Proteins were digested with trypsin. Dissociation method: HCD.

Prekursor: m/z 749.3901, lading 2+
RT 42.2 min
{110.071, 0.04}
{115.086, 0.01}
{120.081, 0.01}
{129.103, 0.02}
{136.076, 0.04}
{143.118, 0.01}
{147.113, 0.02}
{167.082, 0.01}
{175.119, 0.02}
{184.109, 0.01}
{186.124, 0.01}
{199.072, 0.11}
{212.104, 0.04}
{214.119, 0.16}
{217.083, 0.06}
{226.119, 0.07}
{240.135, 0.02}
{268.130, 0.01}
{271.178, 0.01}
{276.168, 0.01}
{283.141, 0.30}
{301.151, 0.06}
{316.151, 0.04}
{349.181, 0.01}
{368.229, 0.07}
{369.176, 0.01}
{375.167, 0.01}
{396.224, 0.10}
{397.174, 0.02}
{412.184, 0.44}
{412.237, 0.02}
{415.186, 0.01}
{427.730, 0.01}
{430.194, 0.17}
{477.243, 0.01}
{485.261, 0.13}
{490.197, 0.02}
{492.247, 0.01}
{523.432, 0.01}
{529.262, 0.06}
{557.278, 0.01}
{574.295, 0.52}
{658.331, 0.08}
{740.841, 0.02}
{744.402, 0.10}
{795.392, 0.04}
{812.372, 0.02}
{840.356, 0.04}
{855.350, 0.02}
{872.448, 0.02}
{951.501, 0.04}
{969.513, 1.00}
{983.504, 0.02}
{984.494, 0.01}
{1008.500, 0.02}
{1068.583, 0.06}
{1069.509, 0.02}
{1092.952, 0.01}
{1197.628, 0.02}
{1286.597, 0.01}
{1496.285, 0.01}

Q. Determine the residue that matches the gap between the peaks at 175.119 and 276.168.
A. Peak-to-peak difference 101.049; matches threonine (T), residue mass 101.048.

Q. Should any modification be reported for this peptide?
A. Yes; carbamylation on the N-terminus.

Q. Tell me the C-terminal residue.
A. That is arginine (R).

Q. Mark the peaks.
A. y1 175.119; a2 186.124; internal SE-18 199.072; b2 214.119; internal SE 217.083; internal PQ 226.119; y2 276.168; b3-18 283.141; b3 301.151; internal SEV 316.151; internal PQGI 396.224; b4-18 412.184; y8-18^2 427.730; b4 430.194; y4 477.243; y9^2 485.261; b5 529.262; y5 574.295; y7 744.402; y9-18 951.501; y9 969.513; y10 1068.583; y11 1197.628

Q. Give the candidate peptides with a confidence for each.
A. [+43.0058]-GLSEVPQGIPSNTR, almost certain

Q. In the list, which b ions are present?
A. b2, b3, b4 and b5.

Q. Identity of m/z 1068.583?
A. Peak at m/z 1068.583, assigned y10: the last 10 residues (VPQGIPSNTR), charge 1+.